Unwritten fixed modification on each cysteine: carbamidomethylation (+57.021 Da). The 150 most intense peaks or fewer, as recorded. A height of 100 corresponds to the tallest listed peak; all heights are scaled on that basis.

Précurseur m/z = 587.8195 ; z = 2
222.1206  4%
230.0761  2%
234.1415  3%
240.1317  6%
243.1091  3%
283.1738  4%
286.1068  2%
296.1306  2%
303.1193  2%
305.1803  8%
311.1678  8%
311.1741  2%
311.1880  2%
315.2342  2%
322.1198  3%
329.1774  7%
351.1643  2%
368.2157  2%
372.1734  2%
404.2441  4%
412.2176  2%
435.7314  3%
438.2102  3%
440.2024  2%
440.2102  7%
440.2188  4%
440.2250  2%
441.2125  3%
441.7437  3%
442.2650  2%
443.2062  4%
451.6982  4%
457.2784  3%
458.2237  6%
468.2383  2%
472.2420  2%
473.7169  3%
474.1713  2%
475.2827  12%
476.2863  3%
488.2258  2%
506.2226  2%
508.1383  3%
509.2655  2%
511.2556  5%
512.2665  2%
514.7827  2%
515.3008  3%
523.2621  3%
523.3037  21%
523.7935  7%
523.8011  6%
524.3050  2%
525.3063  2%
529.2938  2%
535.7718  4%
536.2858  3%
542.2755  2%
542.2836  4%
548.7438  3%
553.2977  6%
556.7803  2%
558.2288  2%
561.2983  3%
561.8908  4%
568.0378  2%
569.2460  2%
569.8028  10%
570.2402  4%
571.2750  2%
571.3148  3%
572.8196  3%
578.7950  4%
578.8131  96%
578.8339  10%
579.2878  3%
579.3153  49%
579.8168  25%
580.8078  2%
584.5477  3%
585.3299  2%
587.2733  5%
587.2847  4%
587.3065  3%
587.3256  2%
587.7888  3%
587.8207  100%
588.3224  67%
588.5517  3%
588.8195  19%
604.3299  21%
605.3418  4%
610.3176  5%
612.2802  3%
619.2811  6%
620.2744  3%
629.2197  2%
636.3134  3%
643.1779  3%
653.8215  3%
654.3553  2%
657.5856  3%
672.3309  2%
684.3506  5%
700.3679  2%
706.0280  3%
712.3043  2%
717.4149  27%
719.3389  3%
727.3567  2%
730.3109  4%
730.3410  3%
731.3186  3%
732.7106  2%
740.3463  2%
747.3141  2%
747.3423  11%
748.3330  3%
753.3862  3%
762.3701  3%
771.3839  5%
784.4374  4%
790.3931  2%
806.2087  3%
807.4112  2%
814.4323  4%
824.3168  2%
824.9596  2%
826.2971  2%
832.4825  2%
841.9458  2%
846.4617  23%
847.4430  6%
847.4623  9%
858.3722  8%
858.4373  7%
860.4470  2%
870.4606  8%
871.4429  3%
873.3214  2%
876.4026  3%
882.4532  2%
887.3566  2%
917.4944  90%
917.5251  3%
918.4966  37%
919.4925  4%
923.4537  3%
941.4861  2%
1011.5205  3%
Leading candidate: EKAELEAVASK [99%]
Modified residues: none | Error: +0.3 ppm | Backbone bonds with an ion: 9 of 10 | Protein's organism: Candidatus Lokiarchaeum | Measured neutral mass: 1173.624 Da | Order taken from the database: S10-K11
Annotated peaks: 234.1415 is y2 +SK, 305.1803 is y3 +A, 404.2441 is y4 +V, 475.2827 is y5 +A, 604.3299 is y6 +E, 717.4149 is y7 +L, 846.4617 is y8 +E, 917.4944 is y9 +A, 523.3037 is y10^2 +K, 329.1774 is b3 +EKA, 458.2237 is b4 +E, 571.3148 is b5 +L, 771.3839 is b7 +EA, 870.4606 is b8 +V, 435.7314 is b8^2, 941.4861 is b9 +A, 457.2784 is y5-18, 514.7827 is y10-17^2, 240.1317 is b2-18, 311.1741 is b3-18, 440.2102 is b4-18, 553.2977 is b5-18, 753.3862 is b7-18, 578.8131 is p-18^2, 587.8207 is p^2, 372.1734 is internal-ELE, 442.2650 is internal-KAEL, 441.2125 is b4-18 isotope, 476.2863 is y5 isotope, 523.8011 is y10^2 isotope, 524.3050 is y10^2 2nd isotope, 579.3153 is p-18^2 isotope, 579.8168 is p-18^2 2nd isotope, 588.3224 is p^2 isotope, 588.8195 is p^2 2nd isotope, 847.4623 is y8 isotope, 918.4966 is y9 isotope, 919.4925 is y9 2nd isotope

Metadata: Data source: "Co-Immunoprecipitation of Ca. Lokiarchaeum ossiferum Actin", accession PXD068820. The sample was obtained from Candidatus Lokiarchaeum ossiferum. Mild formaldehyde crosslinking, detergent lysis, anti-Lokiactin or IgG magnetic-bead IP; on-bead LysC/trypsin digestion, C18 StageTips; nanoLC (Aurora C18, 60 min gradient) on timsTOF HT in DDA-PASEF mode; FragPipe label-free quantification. Experimental condition: material: formaldehyde-crosslinked cell lysate; treatment: anti-Lokiactin antibody pull-down; extract: immunoprecipitation, on-bead digest. The protease here was trypsin. Data were collected on timsTOF HT.